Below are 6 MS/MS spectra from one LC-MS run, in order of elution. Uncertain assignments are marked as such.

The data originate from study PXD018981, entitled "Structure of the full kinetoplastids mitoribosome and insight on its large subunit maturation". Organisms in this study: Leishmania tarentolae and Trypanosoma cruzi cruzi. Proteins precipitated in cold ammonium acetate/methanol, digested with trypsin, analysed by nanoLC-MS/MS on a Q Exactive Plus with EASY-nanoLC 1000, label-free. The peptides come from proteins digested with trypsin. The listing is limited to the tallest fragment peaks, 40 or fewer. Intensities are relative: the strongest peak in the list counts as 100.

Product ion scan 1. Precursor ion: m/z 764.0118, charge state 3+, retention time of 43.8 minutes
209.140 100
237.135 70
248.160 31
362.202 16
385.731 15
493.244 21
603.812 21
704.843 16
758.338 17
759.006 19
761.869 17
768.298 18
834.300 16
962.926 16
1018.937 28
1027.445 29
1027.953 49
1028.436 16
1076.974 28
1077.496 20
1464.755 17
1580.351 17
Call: HVEALRENEKSNDC[+57.0215]DMNTK
Certainty: 90%
Measured neutral mass: 2289.014 Da
Assigned peaks: a2 (209.140), b2 (237.135), y2 (248.160), y3 (362.202), y4 (493.244), b10^2 (603.812), parent-17^3 (758.338), b13^2 (761.869), y6 (768.298), y16^2 (962.926), y17-17^2 (1018.937), y17^2 (1027.445), y17^2 M+1 (1027.953), y18^2 (1076.974)

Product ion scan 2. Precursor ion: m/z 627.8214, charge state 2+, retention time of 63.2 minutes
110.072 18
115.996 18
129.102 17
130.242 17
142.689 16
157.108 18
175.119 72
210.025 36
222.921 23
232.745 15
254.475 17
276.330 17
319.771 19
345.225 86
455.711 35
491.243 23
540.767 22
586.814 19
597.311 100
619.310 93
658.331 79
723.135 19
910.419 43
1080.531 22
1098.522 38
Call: RSWLDHDVAR
Certainty: 90%
Measured neutral mass: 1253.628 Da
Assigned peaks: H immonium (110.072), y1-18 (157.108), y1 (175.119), y3 (345.225), b7^2 (455.711), b9^2 (540.767), y5 (597.311), parent-17^2 (619.310), b5 (658.331), b7 (910.419), b9 (1080.531), y9 (1098.522)

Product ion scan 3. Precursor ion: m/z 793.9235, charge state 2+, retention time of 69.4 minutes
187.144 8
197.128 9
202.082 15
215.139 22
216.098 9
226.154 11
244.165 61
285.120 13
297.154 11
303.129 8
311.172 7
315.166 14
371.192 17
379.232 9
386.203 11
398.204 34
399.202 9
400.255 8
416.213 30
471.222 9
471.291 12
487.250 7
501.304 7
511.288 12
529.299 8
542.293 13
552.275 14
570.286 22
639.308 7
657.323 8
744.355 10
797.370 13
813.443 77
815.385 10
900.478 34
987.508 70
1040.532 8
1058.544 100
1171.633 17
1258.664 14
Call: GITGSIPSNLQSTSPK
Certainty: 90%
Measured neutral mass: 1585.832 Da
Assigned peaks: y2-18 (226.154), y2 (244.165), internal SNL-18 (297.154), b4-18 (311.172), internal SNL (315.166), b5-18 (398.204), b5 (416.213), a6 (501.304), b6-18 (511.288), b6 (529.299), y10-18 (1040.532), y10 (1058.544), y11 (1171.633), y12 (1258.664)

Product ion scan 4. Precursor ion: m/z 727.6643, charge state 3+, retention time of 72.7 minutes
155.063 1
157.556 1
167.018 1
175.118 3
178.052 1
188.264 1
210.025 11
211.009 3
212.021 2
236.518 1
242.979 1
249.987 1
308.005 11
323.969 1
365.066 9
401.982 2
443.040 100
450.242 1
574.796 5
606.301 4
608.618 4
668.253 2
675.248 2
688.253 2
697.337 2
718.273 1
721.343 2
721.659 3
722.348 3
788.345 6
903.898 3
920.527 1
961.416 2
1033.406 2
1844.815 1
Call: GGQDTC[+57.0215]ERESRALDAC[+57.0215]LSR
Certainty: 60%
Measured neutral mass: 2179.971 Da
Assigned peaks: y1 (175.118), y10^2 (574.796), y5 (606.301), y6 (721.343), parent-18^3 (721.659), b14^2 (788.345), y15-17^2 (903.898), y16-17^2 (961.416), b9 (1033.406)

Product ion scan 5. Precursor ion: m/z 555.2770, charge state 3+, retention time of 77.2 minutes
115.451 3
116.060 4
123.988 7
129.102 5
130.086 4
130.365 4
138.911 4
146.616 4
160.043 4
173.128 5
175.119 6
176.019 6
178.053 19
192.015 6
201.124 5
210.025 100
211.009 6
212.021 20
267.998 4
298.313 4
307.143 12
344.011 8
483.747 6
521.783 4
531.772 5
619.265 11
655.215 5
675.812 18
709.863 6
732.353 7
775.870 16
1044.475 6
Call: LSILTRPVDC[+57.0215]SDC[+57.0215]K
Certainty: 90%
Measured neutral mass: 1662.809 Da
Assigned peaks: y1-18 (129.102), y1-17 (130.086), a2 (173.128), b2 (201.124), y2 (307.143), y10^2 (619.265), y11^2 (675.812), y12^2 (732.353), y13^2 (775.870)

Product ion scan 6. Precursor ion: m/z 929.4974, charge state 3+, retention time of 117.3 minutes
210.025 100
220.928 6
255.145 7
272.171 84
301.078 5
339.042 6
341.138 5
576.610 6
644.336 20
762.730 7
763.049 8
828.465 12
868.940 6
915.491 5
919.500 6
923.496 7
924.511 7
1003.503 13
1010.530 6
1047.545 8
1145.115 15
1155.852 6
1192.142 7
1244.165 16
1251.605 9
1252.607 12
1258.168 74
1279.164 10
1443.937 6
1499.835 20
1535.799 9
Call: IVSSPQRAVIVAYDRQPFFNPEPR
Certainty: 90%
Measured neutral mass: 2785.470 Da
Assigned peaks: y2-17 (255.145), y2 (272.171), y10^2 (644.336), b15^2 (828.465), parent-18^3 (923.496), y8 (1003.503), b20^2 (1145.115), y20-17^2 (1192.142), y21^2 (1244.165), b22^2 (1258.168), y22-17^2 (1279.164), b14 (1499.835)